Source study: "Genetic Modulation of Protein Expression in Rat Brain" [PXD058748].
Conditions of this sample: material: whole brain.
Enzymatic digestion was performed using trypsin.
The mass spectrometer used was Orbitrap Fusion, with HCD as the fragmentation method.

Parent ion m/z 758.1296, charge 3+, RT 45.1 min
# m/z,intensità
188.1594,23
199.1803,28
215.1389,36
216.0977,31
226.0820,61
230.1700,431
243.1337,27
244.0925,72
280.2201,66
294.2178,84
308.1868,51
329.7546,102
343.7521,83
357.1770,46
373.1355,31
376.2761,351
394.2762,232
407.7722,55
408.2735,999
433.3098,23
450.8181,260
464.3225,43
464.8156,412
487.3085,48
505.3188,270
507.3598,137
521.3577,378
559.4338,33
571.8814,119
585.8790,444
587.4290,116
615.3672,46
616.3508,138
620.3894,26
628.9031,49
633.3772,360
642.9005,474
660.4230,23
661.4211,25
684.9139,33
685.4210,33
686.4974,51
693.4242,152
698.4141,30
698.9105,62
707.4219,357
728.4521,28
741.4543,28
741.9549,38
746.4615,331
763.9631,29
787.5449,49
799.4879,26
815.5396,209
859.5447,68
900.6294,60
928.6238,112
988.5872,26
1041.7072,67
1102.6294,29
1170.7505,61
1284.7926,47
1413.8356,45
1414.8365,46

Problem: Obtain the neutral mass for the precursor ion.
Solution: Taking the proton mass 1.00728 off the m/z and then multiplying by 3 gives 2271.367 Da.

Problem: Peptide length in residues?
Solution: 13 residues long.

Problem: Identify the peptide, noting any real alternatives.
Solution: (+229.16)-K(+229.16)VEILENEIIQEK(+229.16) (very high)

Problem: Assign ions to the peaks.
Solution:
* 215.1389 = EI-CO internal
* 216.0977 = EN-CO internal
* 226.0820 = EN-H2O internal
* 230.1700 = tag ion
* 243.1337 = EI internal
* 244.0925 = EN internal
* 294.2178 = b1 2+
* 308.1868 = y3-H2O 2+
* 343.7521 = b2 2+
* 357.1770 = LEN internal
* 373.1355 = ENE internal
* 376.2761 = y1
* 408.2735 = b3 2+
* 464.8156 = b4 2+
* 487.3085 = y2-H2O
* 505.3188 = y2
* 521.3577 = b5 2+
* 559.4338 = a1
* 585.8790 = b6 2+
* 587.4290 = b1
* 615.3672 = y3-H2O
* 633.3772 = y3
* 642.9005 = b7 2+
* 686.4974 = b2
* 698.4141 = b8-H2O 2+
* 698.9105 = b8-NH3 2+
* 707.4219 = b8 2+
* 728.4521 = y4-H2O
* 746.4615 = y4
* 763.9631 = b9 2+
* 787.5449 = a3
* 815.5396 = b3
* 859.5447 = y5
* 900.6294 = a4
* 928.6238 = b4
* 988.5872 = y6
* 1041.7072 = b5
* 1102.6294 = y7
* 1170.7505 = b6
* 1284.7926 = b7
* 1413.8356 = b8
* 1414.8365 = b8 isotope

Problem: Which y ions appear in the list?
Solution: y1, y2, y3, y4, y5, y6 and y7.

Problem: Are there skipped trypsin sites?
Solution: Yes, 1; the enzyme did not cut after K1.

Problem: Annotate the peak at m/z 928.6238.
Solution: For m/z 928.6238, the assignment is b4: the first 4 residues (KVEI), charge 1+.